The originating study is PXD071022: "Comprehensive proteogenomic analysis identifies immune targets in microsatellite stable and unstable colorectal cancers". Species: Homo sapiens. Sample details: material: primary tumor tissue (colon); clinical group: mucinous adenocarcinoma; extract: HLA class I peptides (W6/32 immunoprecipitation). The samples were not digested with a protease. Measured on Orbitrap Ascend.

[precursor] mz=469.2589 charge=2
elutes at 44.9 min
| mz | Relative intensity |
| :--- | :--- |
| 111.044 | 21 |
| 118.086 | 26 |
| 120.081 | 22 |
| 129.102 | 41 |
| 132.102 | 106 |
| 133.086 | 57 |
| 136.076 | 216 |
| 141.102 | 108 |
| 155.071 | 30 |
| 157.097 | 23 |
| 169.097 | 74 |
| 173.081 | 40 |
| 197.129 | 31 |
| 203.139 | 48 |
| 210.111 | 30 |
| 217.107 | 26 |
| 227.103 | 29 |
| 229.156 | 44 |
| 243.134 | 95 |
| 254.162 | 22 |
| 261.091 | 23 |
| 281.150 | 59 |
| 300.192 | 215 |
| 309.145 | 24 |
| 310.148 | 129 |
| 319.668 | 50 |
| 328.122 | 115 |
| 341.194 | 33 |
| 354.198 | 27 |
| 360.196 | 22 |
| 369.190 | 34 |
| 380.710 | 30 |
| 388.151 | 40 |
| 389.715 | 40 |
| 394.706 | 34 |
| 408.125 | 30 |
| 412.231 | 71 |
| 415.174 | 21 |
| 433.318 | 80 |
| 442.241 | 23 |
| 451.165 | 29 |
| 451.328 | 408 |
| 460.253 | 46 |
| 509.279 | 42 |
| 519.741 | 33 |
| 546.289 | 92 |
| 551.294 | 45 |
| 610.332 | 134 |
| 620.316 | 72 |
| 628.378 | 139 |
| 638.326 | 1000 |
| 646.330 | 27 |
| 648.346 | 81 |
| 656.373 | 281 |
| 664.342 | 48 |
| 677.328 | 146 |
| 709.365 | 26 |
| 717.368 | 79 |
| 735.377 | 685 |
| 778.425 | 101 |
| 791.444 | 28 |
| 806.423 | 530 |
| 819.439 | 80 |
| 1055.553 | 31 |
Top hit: SPRAPEPAL
P(correct): 0.99
Alternatives: none in contention
Monoisotopic mass: 936.5029 Da; Precursor mass error: +0.4 ppm; Share of listed intensity explained: 57%; Source protein: Neuropeptide W (NPW, Q8N729); Location: 117-125; Organism: Homo sapiens; Precursor neutral mass: 936.503 Da
Ion assignments: 638.326 -> b6, 735.377 -> b7, 806.423 -> b8, 300.192 -> y3, 610.332 -> a6, 141.102 -> internal AP-CO, 132.102 -> y1, 778.425 -> a8, 648.346 -> internal PRAPEP, 717.368 -> b7-H2O, 169.097 -> internal AP, 620.316 -> b6-H2O, 412.231 -> b4, 319.668 -> b6^2, 203.139 -> y2, 460.253 -> parent-H2O^2, 551.294 -> internal PRAPE, 509.279 -> b5, 394.706 -> b8-H2O^2, 341.194 -> b3, 227.103 -> internal PE, 157.097 -> a2, 254.162 -> internal PR